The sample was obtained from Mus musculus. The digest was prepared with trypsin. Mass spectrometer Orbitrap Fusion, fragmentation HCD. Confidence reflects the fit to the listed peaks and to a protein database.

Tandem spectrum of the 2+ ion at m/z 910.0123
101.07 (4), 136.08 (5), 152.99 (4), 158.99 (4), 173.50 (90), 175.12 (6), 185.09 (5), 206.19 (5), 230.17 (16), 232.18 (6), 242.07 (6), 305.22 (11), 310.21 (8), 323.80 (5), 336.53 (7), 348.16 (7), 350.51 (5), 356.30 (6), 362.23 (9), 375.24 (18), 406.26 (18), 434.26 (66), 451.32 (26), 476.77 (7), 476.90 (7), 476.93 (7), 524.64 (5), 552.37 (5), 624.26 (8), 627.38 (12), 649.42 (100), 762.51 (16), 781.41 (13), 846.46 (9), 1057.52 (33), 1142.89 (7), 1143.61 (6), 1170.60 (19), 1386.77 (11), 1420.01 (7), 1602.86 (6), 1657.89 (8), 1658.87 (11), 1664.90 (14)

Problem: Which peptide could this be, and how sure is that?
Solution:
- [TMTpro]-EPSYFEIPTK[TMTpro]	99%

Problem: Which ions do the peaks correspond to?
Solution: 136.08 (imm(Y)), 185.09 (PS internal), 305.22 (whole tag), 348.16 (PSY internal), 406.26 (a_1), 434.26 (b_1), 451.32 (y_1), 552.37 (y_2), 624.26 (PSYFE internal), 649.42 (y_3), 762.51 (y_4), 781.41 (b_4), 1057.52 (b_6), 1170.60 (b_7)

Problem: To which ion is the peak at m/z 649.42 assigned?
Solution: You are looking at y_3 at m/z 649.42, which corresponds to the last 3 residues (PTK), charge 1+.

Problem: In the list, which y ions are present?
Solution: y1, y2, y3 and y4.

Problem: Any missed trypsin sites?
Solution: None were missed.